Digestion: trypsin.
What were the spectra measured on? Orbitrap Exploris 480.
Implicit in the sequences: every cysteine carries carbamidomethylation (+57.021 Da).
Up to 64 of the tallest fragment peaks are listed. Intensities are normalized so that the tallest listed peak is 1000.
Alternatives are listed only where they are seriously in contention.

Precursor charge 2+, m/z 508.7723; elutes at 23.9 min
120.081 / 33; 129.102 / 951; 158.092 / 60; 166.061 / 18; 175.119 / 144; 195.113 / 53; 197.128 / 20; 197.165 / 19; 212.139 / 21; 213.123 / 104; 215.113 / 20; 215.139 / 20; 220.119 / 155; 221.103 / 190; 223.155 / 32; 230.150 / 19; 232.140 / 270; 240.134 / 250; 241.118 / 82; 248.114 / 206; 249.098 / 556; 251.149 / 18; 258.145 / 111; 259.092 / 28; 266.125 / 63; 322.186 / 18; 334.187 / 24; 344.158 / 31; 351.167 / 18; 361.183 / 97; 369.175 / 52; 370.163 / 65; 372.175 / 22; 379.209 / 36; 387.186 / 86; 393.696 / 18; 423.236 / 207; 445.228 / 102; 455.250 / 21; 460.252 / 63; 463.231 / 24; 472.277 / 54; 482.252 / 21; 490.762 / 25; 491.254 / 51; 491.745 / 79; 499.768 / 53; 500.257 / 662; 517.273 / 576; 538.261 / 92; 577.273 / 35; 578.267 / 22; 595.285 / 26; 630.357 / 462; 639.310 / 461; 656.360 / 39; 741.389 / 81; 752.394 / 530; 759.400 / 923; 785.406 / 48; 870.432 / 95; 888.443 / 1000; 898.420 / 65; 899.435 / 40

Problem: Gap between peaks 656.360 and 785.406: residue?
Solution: Difference 129.046, in line with glutamate (E) (residue mass 129.043).

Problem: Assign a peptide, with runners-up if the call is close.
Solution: KEELGVEGR
P(correct): 99%

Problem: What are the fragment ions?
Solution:
175.12: y1 +R
232.14: y2 +G
361.18: y3 +E
460.25: y4 +V
517.27: y5 +G
630.36: y6 +L
759.40: y7 +E
888.44: y8 +E
258.15: b2 +KE
387.19: b3 +E
656.36: b6 +LGV
785.41: b7 +E
158.09: y1-17
215.11: y2-17
344.16: y3-17
741.39: y7-18
870.43: y8-18
240.13: b2-18
241.12: b2-17
369.18: b3-18
370.16: b3-17
230.15: a2
499.77: prec-18(2+)
500.26: prec-17(2+)
259.09: internal-EE
372.18: internal-EEL

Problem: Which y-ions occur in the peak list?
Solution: y1, y2, y3, y4, y5, y6, y7 and y8.

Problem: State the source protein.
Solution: Hemopexin (hpxb, A0A8C4HWD1), residues 349 to 357; the same sequence is also encoded elsewhere (other genes: 1).

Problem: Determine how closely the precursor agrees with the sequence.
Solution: A theoretical m/z of 508.7722 puts the error at +0.2 ppm.